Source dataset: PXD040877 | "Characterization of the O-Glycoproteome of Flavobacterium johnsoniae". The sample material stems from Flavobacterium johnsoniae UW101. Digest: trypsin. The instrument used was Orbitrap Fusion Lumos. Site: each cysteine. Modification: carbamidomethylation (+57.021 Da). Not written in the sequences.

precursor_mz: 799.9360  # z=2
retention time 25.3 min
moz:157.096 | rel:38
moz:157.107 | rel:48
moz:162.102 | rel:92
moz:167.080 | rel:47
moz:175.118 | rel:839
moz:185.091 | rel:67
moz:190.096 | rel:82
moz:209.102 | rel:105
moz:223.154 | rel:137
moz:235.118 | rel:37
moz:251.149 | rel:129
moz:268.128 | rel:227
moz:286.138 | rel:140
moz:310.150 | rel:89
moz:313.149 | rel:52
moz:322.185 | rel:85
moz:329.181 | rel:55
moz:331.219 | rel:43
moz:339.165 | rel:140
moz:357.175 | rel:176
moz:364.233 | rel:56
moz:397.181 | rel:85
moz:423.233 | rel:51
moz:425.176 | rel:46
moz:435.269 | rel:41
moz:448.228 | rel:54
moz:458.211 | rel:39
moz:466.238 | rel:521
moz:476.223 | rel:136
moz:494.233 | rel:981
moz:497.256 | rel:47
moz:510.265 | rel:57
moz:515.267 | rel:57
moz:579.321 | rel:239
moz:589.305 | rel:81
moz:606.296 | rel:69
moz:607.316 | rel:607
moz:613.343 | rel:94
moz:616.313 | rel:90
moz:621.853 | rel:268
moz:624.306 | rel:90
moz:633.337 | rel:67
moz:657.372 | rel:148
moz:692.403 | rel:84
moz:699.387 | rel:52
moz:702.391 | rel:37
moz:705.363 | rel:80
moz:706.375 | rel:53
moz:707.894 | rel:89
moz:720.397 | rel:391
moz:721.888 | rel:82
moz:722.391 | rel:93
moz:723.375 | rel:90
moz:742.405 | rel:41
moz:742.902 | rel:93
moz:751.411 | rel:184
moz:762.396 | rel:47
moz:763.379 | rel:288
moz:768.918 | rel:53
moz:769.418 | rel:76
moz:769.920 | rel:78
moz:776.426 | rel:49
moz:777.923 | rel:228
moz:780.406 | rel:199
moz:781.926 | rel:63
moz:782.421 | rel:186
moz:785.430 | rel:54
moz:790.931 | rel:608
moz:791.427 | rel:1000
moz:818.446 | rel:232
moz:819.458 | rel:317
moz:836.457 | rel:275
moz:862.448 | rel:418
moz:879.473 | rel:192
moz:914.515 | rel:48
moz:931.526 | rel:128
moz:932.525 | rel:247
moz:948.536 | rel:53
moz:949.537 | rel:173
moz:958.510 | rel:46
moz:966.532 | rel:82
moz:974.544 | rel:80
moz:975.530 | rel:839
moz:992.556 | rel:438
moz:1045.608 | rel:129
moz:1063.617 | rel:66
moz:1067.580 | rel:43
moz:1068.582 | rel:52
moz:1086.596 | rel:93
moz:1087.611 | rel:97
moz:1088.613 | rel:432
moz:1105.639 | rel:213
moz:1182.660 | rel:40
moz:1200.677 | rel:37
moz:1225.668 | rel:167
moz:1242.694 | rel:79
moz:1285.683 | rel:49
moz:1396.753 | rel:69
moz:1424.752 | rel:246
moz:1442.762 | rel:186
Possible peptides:
1) PSTAHILVFTSNRR: 0.99
Explained intensity: 75% | From protein: Pyruvate kinase (Fjoh_1141, A5FKV1) | Protein positions: 396-409 | Protein's organism: Flavobacterium johnsoniae
Assigned peaks: [(791.427, "p-NH3^2"), (494.233, "b5"), (175.118, "y1"), (975.530, "y8-NH3"), (790.931, "p-H2O^2"), (607.316, "b6"), (466.238, "a5"), (992.556, "y8"), (1088.613, "y9-NH3"), (862.448, "y7-NH3"), (720.397, "b7"), (763.379, "y6-NH3"), (621.853, "y10^2"), (1424.752, "b13"), (579.321, "a6"), (268.128, "b3-H2O"), (1105.639, "y9"), (780.406, "y6"), (879.473, "y7"), (751.411, "y13^2"), (357.175, "b4"), (1225.668, "y10-NH3"), (657.372, "y11^2"), (339.165, "b4-H2O"), (286.138, "b3"), (223.154, "HI-CO internal"), (476.223, "b5-H2O"), (251.149, "HI internal"), (209.102, "AH internal"), (613.343, "y10-NH3^2"), (742.902, "y13-NH3^2"), (616.313, "y5-NH3"), (707.894, "y12^2"), (310.150, "TAH internal"), (397.181, "STAH internal"), (322.185, "AHI internal"), (692.403, "a7"), (966.532, "b9"), (589.305, "b6-H2O"), (974.544, "y8-H2O"), (1242.694, "y10"), (1396.753, "a13"), (185.091, "b2"), (633.337, "y5"), (515.267, "y4-NH3"), (364.233, "HIL internal"), (329.181, "a4"), (699.387, "y12-NH3^2"), (1068.582, "b10 M+1"), (423.233, "TAHI internal"), (157.107, "y1-H2O"), (167.080, "b2-H2O"), (762.396, "y6-H2O"), (331.219, "y2"), (1067.580, "b10"), (435.269, "AHIL internal"), (742.405, "y13-H2O^2"), (157.096, "a2"), (702.391, "b7-H2O")]